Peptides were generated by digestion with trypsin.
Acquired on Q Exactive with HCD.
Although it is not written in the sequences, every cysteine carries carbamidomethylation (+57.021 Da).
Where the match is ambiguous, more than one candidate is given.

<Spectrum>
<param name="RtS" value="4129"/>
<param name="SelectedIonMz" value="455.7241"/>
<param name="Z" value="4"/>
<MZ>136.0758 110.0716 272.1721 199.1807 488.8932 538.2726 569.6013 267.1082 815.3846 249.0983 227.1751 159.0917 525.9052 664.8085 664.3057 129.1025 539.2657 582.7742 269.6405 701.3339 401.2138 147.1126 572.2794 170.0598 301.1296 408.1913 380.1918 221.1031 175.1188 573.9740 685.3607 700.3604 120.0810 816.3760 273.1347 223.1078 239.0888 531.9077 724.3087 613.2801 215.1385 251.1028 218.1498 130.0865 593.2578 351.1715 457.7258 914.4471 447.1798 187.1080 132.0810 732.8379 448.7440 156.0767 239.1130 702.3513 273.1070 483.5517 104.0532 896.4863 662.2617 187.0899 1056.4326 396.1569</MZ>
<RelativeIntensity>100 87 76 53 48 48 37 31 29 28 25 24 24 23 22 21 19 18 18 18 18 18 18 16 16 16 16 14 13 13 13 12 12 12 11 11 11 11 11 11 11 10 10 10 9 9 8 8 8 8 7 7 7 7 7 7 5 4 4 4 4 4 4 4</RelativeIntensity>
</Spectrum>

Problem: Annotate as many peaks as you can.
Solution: 175.1188 [y1 +R] | 272.1721 [y2 +P] | 401.2138 [y3 +E] | 538.2726 [y4 +H] | 269.6405 [y4^2] | 701.3339 [y5 +Y] | 351.1715 [y5^2] | 815.3846 [y6 +N] | 408.1913 [y6^2] | 914.4471 [y7 +V] | 457.7258 [y7^2] | 582.7742 [y9^2 +SY] | 664.3057 [y10^2 +Y] | 732.8379 [y11^2 +H] | 488.8932 [y11^3] | 531.9077 [y12^3 +E] | 569.6013 [y13^3 +L] | 227.1751 [b2 +LL] | 199.1807 [a2] | 223.1078 [internal-YS-CO] | 239.1130 [internal-EH-CO] | 249.0983 [internal-EH-H2O] | 251.1028 [internal-YS] | 267.1082 [internal-EH] | 273.1347 [internal-HY-CO] | 301.1296 [internal-HY] | 380.1918 [internal-LEH] | 110.0716 [imm. H] | 136.0758 [imm. Y] | 664.8085 [y10^2 M+1]

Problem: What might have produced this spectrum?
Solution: LLEHYSYVNYHEPR
Confidence: very strong, 99%